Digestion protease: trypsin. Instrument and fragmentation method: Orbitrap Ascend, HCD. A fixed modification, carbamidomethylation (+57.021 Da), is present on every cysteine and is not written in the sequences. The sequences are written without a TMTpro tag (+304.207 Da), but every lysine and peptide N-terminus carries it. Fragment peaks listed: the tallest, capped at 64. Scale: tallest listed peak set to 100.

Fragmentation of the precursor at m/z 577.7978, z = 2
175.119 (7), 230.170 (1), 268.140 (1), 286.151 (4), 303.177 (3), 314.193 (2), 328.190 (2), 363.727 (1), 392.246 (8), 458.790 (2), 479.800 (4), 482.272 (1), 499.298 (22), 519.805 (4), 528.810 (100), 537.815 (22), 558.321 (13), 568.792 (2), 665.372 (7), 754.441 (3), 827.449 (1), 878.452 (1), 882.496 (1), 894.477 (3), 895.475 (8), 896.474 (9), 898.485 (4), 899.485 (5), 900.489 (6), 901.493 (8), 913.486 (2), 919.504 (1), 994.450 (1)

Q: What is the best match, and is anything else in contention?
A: SPS[Phospho]PVQR (near certain)

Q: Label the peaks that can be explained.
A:
* 175.119 = y1
* 286.151 = y2-NH3
* 303.177 = y2
* 392.246 = b1
* 482.272 = y4-NH3
* 499.298 = y4
* 528.810 = p-H3PO4++
* 558.321 = b3-H3PO4
* 568.792 = p-H2O++
* 665.372 = y6-H3PO4
* 754.441 = b5-H3PO4
* 882.496 = b6-H3PO4

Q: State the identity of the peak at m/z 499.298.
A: The signal at m/z 499.298 corresponds to y4, namely the last 4 residues (PVQR), charge 1+.

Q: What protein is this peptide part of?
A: Probable helicase with zinc finger domain (HELZ, P42694), residues 1177 to 1183.